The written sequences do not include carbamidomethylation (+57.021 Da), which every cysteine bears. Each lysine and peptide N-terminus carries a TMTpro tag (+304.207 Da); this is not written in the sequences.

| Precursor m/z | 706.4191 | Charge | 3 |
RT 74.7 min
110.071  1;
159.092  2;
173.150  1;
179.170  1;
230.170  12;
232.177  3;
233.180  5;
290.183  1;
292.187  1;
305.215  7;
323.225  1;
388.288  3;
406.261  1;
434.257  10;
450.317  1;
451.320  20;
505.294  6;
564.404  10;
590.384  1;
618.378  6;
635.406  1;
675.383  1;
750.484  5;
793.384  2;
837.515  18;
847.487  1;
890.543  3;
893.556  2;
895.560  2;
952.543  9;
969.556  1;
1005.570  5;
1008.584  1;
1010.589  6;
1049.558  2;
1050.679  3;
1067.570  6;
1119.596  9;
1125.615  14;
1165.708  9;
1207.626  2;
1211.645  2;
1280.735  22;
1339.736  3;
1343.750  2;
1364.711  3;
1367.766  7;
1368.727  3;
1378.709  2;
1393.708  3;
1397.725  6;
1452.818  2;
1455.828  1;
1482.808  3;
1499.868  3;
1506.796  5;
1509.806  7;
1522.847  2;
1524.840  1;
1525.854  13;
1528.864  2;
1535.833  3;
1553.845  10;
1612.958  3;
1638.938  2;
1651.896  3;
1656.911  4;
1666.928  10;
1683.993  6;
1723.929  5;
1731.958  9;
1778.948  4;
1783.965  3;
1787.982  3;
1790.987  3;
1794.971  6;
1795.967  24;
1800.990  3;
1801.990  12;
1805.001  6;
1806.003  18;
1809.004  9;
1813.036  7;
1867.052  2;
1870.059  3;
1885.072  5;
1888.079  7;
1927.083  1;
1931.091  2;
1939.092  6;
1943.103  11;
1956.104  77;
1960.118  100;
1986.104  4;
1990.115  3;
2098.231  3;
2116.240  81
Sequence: EALKDDSWLK
Conf.: 99%
Other candidates: n/a
Modified residues: only the fixed ones
Chemical formula: C78[13C]21H160N16[15N]6O27
Calculated monoisotopic mass: 2116.2350 Da
Explained intensity: 26%
Cleavages seen: 9 of 9
Protein match: Malate dehydrogenase, cytoplasmic (Mdh1, O88989)
Protein positions: 211-220
Taxon: Rattus norvegicus
Precursor neutral mass: 2116.235 Da
Cleavage: one end was not made by the enzyme
Stretches of unproven order: none
Assigned peaks:
451.320 y1 +K
564.404 y2 +L
750.484 y3 +W
837.515 y4 +S
952.543 y5 +D
1067.570 y6 +D
1499.868 y7 +K
1612.958 y8 +L
1683.993 y9 +A
434.257 b1 +E
505.294 b2 +A
618.378 b3 +L
1050.679 b4 +K
1165.708 b5 +D
1280.735 b6 +D
1367.766 b7 +S
1553.845 b8 +W
1666.928 b9 +L
1049.558 y6-H2O
675.383 b7-H2O^2
1535.833 b8-H2O
406.261 a1
590.384 a3
1525.854 a8
1638.938 a9
159.092 immonium W
305.215 intact tag

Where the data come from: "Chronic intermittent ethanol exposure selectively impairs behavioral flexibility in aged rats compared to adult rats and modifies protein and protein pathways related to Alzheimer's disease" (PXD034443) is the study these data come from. Sample species: Rattus norvegicus. Conditions of this sample: material: hippocampus; time: young adult (8 weeks old at start); tmt mix: ethanol gavage and water gavage rats; fraction: 5. For digestion, trypsin was used. The measurements were made on Q Exactive HF.